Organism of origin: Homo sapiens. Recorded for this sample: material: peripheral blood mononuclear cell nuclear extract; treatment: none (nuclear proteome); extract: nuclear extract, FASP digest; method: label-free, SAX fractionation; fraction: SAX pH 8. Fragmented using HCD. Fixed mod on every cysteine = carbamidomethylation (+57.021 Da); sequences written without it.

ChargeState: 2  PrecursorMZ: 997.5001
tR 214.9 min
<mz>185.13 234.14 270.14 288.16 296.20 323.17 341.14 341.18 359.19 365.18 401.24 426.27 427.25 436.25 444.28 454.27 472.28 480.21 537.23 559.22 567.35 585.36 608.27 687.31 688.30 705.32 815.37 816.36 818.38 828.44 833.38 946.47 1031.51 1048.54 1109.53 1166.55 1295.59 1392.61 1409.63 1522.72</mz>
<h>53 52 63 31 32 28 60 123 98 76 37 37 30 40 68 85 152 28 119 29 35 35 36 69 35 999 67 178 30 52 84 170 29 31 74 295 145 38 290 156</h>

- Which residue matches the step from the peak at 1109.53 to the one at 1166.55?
  Subtraction gives 57.02, which matches the residue mass of glycine (G) (57.02).

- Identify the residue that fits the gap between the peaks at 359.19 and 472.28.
  The residue mass of leucine or isoleucine (L/I) is 113.08, which matches the gap of 113.09.

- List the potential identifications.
  IASSLLNEGYLQPAGDMSK, 0.99

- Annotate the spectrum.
  b2 (185.13); y2 (234.14); int(SSL-H2O) (270.14); int(SSL) (288.16); int(PAGD) (341.14); b4-H2O (341.18); b4 (359.19); y3 (365.18); int(SSLL) (401.24); a5 (444.28); b5-H2O (454.27); b5 (472.28); y4 (480.21); y5 (537.23); int(PAGDMS) (559.22); b6-H2O (567.35); b6 (585.36); y6 (608.27); y7-H2O (687.31); y7 (705.32); y8-H2O (815.37); y8-NH3 (816.36); b8 (828.44); y8 (833.38); y9 (946.47); b10-NH3 (1031.51); y10 (1109.53); y11 (1166.55); y12 (1295.59); y13-NH3 (1392.61); y13 (1409.63); y14 (1522.72)